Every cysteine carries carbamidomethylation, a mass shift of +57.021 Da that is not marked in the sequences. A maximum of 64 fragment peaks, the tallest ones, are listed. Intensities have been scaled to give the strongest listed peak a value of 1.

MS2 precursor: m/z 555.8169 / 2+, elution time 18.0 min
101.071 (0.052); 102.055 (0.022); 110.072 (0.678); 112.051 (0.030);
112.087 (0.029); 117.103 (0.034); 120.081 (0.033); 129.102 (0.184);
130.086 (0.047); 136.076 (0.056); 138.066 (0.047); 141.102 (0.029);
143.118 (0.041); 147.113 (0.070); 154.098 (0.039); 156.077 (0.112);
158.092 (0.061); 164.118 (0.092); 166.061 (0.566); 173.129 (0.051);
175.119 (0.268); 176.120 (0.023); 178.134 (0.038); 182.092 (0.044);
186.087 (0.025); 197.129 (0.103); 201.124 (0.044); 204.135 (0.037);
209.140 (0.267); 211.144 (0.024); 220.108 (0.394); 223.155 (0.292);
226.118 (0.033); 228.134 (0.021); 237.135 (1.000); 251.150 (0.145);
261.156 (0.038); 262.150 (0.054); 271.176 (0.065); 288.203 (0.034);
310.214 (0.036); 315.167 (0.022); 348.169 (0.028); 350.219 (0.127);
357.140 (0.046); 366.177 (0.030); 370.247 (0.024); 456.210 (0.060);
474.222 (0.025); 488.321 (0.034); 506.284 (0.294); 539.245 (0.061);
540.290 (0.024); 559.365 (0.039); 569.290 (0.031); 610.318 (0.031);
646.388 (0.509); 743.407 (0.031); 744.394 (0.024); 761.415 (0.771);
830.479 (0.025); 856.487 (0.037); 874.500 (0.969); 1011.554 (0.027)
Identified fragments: b2 237.135, y8 874.500, y7 761.415, imm H 110.072, y6 646.388, y9 2+ 506.284, int(HI-CO) 223.155, y1 175.119, a2 209.140, int(HI) 251.150, b3 350.219, y2-NH3 271.176, y1-NH3 158.092, int(TV-CO) 173.129, int(TV) 201.124, y8-H2O 856.487, y2 288.203, y4 488.321, y7-H2O 743.407, int(HID) 366.177, imm R-NH3 112.087, y9 1011.554, y7-NH3 744.394, y3-NH3 370.247
Peptide matches:
#1 VHIDSATVIR (confidence 0.99)
Elemental formula: C48H83N15O15; Monoisotopic mass: 1109.6193 Da; Mass error: -0.1 ppm; Matched intensity: 68%; Cleavages seen: 7 of 9; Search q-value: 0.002; Order not fixed by the main ion series: S5-A6, T7-V8

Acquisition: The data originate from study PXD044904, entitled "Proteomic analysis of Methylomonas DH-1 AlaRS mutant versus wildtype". This one is from Methylomonas sp. Sample conditions: strain: DH-1; material: cells; medium: nitrate mineral salts medium with 20% methane. Cleavage enzyme: trypsin. Instrument used: Q Exactive Plus. Fragmentation used: HCD.